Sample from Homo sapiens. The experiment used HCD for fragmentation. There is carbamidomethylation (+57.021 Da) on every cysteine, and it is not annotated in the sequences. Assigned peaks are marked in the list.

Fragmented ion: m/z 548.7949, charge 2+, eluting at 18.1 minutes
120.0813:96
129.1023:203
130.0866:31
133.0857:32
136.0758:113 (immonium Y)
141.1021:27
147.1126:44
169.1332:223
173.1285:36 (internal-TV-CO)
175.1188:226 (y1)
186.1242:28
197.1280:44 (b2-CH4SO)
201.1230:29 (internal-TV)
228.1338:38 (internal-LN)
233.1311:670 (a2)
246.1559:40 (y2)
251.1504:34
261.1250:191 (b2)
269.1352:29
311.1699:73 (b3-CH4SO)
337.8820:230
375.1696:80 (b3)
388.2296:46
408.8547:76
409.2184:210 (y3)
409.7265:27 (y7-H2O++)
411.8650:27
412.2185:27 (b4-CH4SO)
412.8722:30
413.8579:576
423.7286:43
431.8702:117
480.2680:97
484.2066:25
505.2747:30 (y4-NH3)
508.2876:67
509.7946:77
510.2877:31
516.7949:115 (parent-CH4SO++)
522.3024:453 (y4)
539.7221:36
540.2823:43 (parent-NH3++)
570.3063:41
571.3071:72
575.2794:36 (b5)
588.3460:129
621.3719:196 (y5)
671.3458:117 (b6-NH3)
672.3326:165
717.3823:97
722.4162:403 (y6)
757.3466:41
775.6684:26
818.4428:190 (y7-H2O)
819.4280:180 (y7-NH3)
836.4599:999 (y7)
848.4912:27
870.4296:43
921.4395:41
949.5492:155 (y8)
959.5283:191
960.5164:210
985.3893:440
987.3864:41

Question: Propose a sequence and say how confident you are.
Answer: M(ox)LNTVLYAR [secure, 99%]

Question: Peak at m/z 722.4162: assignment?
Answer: Peak at m/z 722.4162, assigned y6: the last 6 residues (TVLYAR), charge 1+.

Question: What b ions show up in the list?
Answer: b2, b3 and b5.